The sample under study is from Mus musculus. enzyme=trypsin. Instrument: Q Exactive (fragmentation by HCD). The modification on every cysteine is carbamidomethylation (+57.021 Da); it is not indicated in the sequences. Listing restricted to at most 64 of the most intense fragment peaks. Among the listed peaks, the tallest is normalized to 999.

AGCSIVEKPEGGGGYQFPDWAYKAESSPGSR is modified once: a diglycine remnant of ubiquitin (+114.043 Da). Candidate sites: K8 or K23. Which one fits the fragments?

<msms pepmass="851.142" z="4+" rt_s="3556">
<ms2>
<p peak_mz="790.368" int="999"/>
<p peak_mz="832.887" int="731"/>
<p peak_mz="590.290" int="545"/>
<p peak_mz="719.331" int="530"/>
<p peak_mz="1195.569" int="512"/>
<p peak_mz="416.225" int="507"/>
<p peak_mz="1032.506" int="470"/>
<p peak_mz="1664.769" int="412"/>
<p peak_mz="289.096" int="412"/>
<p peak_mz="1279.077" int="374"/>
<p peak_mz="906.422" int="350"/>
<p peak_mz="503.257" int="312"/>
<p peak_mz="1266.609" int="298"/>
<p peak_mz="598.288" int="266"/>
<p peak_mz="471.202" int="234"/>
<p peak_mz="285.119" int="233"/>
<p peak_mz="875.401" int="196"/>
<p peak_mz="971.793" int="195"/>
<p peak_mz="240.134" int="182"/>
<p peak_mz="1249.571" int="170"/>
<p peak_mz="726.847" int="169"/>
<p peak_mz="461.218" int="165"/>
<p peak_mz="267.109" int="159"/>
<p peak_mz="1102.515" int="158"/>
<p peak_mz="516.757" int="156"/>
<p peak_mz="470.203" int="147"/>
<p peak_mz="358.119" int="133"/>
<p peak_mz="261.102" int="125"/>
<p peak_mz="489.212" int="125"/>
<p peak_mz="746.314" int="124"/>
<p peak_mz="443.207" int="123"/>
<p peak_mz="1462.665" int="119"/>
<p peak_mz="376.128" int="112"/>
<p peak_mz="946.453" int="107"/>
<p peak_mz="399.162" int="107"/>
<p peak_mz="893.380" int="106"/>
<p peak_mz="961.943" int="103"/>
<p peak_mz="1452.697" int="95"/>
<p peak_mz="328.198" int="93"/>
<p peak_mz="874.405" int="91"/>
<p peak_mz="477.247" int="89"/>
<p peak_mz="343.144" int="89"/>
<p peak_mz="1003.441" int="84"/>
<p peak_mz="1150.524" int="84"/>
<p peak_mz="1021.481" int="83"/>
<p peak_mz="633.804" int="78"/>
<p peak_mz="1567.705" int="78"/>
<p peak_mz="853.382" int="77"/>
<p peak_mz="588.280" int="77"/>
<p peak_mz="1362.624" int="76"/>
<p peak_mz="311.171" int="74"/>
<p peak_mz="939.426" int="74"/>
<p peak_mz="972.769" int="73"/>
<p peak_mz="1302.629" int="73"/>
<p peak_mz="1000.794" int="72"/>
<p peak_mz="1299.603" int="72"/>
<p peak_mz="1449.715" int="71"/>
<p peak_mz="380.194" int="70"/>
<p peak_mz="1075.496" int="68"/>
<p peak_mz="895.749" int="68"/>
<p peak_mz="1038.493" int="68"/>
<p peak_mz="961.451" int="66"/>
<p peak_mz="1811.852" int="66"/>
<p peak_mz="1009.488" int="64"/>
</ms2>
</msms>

Take y14++ at 832.887, y9 at 1032.506 and y10 at 1195.569: this evidence fits K23 and not K8. It sits on K23: AGCSIVEKPEGGGGYQFPDWAYK(gg)AESSPGSR.

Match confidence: 0.99
Ion assignments: 790.368 y8, 832.887 y14++, 590.290 y6, 719.331 y7, 1195.569 y10, 416.225 y4, 1032.506 y9, 1664.769 y14, 289.096 b3, 1279.077 y23++, 906.422 y15++, 503.257 y5, 1266.609 y11, 598.288 y10++, 471.202 b5-H2O, 875.401 internal PDWAYK(gg), 971.793 y26+++, 1249.571 y11-NH3, 726.847 y12++, 461.218 a5, 516.757 y9++, 470.203 internal PDWA, 358.119 b4-H2O, 261.102 a3, 489.212 b5, 1462.665 b15, 376.128 b4, 961.943 y16-NH3++, 1452.697 y12, 477.247 internal AYK(gg), 633.804 y11++, 1567.705 y13, 588.280 b6, 1299.603 b14, 895.749 y24+++, 1038.493 y28+++, 961.451 y16-H2O++, 1009.488 y27+++